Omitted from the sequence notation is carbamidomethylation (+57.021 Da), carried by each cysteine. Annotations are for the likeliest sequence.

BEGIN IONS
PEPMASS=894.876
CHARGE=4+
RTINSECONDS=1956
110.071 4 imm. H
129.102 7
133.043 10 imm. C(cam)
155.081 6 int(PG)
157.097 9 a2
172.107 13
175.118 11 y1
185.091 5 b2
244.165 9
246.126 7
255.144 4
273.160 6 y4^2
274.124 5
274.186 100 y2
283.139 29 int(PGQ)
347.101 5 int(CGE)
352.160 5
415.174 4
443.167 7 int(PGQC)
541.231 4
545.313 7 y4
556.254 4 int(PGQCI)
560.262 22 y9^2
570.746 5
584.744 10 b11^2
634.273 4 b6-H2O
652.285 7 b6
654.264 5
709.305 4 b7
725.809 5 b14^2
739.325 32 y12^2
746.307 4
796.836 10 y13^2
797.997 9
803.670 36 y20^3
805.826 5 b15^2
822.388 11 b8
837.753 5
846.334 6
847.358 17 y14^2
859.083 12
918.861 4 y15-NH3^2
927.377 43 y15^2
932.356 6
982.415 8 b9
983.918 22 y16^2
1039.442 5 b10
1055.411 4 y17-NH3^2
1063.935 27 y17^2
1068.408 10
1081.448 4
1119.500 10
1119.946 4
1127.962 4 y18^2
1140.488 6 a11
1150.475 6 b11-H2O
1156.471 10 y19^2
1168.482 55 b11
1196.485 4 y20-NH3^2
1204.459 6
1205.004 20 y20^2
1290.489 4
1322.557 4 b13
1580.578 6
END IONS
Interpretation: SPGCLHGLCGEPGQCICTDGWDGELCDRDVR
How sure: secure
Elemental formula: C143H222N46O52S5
Monoisotopic mass: 3575.4745 Da
Cleavages seen: 19 of 30
Protein match: Protein delta homolog 1 (DLK1, P80370)
Residues: 60-90
Protein's organism: Homo sapiens
Precursor neutral mass: 3575.475 Da
Order not fixed by the main ion series: S1-P2, G3-H6, G20-D22, G23-D27, R28-D29

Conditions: This sample is of Homo sapiens origin. The sample: material: urine; clinical group: healthy; extract: protein fraction (ultrafiltration retentate, digested); fraction: fraction 7-9; method: LC-MS/MS, Q Exactive. Which fragmentation method? HCD.